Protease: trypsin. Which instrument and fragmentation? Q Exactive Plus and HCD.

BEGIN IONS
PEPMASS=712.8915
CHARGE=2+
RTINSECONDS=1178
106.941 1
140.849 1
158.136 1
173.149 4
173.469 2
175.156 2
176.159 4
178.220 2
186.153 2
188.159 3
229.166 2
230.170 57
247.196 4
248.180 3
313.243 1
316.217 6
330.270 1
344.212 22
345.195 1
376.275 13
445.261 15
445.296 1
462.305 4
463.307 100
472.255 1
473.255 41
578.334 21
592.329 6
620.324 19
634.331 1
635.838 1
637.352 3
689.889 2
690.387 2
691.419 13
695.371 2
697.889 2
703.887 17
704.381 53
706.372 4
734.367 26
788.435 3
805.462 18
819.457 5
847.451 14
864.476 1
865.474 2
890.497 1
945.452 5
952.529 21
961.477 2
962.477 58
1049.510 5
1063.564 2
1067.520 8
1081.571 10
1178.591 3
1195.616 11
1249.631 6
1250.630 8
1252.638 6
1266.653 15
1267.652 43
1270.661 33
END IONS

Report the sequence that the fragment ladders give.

Precursor m/z = 712.8915, charge = 2+, neutral mass = 1423.768 Da.

The y ladder begins at 19.018 (water plus a proton) and is read from the C-terminus:
y1 376.275: +357.257 = K(+229.16)
y2 463.307: +87.032 = S
y3 578.334: +115.027 = D
y4 691.419: +113.085 = L/I
y5 805.462: +114.043 = N
y6 952.529: +147.067 = F
y7 1081.571: +129.042 = E
Step from the last y ion to MH+: 343.20 = N with the terminal +229.16

b fragments, read from the N-terminus, starting with one proton (1.007):
b1 344.212: +343.205 = N with the terminal +229.16
b2 473.255: +129.043 = E
b3 620.324: +147.069 = F
b4 734.367: +114.043 = N
b5 847.451: +113.084 = L/I
b6 962.477: +115.026 = D
b7 1049.510: +87.033 = S
Last b ion to whole peptide (MH+, less water): 357.26 = K(+229.16)

The matching peptide is (+229.16)-NEFNLDSK(+229.16); 1423.771 Da is its calculated mass. The mass differences alone cannot distinguish L from I.

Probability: 99%
Fragment assignments: 463.307 (y2); 962.477 (b6); 230.170 (whole tag); 704.381 (prec-NH3^2); 473.255 (b2); 734.367 (b4); 344.212 (b1); 578.334 (y3); 952.529 (y6); 620.324 (b3); 805.462 (y5); 703.887 (prec-H2O^2); 445.261 (a2); 847.451 (b5); 691.419 (y4); 376.275 (y1); 1081.571 (y7); 592.329 (a3); 316.217 (a1); 819.457 (a5); 1049.510 (b7); 945.452 (b6-NH3); 706.372 (a4); 788.435 (y5-NH3); 1063.564 (y7-H2O); 445.296 (y2-H2O)